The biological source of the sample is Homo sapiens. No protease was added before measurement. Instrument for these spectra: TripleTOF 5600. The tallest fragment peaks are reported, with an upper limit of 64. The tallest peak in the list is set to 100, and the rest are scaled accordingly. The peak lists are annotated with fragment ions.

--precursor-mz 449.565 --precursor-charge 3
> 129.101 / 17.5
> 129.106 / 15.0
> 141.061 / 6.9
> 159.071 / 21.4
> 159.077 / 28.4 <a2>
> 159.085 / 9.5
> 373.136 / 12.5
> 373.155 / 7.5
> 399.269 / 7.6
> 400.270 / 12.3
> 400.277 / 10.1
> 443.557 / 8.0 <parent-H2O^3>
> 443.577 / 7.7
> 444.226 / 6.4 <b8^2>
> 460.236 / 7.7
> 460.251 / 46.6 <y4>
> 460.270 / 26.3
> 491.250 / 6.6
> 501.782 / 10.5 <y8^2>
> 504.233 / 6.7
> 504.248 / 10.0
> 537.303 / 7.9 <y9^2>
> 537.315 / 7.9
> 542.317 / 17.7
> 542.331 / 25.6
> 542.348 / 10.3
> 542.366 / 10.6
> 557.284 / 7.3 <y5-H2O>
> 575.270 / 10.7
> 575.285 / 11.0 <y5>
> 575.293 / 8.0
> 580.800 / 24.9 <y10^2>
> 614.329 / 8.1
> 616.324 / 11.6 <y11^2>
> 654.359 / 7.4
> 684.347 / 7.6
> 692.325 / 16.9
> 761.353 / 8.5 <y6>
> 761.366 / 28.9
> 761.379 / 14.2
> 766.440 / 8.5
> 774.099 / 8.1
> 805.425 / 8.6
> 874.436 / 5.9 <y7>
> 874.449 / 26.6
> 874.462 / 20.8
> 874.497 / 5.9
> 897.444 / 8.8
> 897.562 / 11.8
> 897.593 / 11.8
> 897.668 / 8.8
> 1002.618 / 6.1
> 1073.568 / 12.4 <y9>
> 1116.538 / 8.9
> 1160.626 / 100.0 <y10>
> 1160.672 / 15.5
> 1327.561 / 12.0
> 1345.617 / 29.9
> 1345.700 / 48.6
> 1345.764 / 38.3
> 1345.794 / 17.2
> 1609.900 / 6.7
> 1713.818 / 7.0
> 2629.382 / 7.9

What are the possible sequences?
DASAKLWDVREG - 99%

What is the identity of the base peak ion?
The ion y10 gives the peak at m/z 1160.626; it corresponds to the last 10 residues (SAKLWDVREG), charge 1+.